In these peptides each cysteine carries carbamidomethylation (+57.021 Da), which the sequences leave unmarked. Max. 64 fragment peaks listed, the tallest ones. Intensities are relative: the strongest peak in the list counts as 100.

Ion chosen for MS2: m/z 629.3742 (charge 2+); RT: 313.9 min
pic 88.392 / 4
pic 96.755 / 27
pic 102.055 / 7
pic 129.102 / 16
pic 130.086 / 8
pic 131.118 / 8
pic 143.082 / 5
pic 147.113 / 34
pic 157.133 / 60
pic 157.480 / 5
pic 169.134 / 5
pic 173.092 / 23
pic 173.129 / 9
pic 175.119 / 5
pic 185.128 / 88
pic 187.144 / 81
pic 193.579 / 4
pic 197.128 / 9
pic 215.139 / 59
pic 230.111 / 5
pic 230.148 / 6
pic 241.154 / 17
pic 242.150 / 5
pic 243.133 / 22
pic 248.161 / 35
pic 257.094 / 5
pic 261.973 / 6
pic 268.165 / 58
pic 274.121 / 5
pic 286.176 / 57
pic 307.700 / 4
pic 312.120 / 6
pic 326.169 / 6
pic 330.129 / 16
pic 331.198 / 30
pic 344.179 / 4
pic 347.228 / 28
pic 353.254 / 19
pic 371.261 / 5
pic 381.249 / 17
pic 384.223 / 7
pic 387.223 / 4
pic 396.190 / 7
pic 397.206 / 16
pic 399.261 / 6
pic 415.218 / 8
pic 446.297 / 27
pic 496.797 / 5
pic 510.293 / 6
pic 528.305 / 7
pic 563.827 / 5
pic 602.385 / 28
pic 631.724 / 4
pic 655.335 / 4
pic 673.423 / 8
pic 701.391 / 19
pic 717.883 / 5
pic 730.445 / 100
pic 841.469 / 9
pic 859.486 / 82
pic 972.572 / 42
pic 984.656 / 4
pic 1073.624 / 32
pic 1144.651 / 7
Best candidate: IATLEGAGVVVTK - confident, 99%
PTMs: none
Molecular formula: C56H100N14O18
Explained intensity: 79%
Cleavages seen: 11 of 12
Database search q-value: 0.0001
Source protein: Succinate--CoA ligase [ADP/GDP-forming] subunit alpha, mitochondrial (TRIADDRAFT_61514, B3SB73)
Residues: 296-308
Precursor neutral mass: 1256.734 Da
Peak identities: 730.445 y8; 185.128 b2; 859.486 y9; 187.144 internal-TL-CO; 157.133 a2; 215.139 internal-TL; 268.165 b3-H2O; 286.176 b3; 972.572 y10; 248.161 y2; 147.113 y1; 1073.624 y11; 347.228 y3; 602.385 y6; 446.297 y4; 173.092 internal-AT; 243.133 internal-LE; 381.249 b4-H2O; 129.102 y1-H2O; 197.128 internal-TL-H2O; 841.469 y9-H2O; 673.423 y7; 130.086 y1-NH3; 415.218 internal-ATLE; 102.055 E immonium; 1144.651 y12; 528.305 b5; 510.293 b5-H2O; 230.148 y2-H2O; 326.169 internal-TLE-H2O; 399.261 b4; 563.827 y12-H2O^2; 344.179 internal-TLE

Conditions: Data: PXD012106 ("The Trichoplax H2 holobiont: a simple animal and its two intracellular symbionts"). Taxonomy: Trichoplax sp. H2. The sample: material: whole animals. Digestion of the proteins employed trypsin. Fragmentation was carried out by HCD, with Q Exactive as the instrument.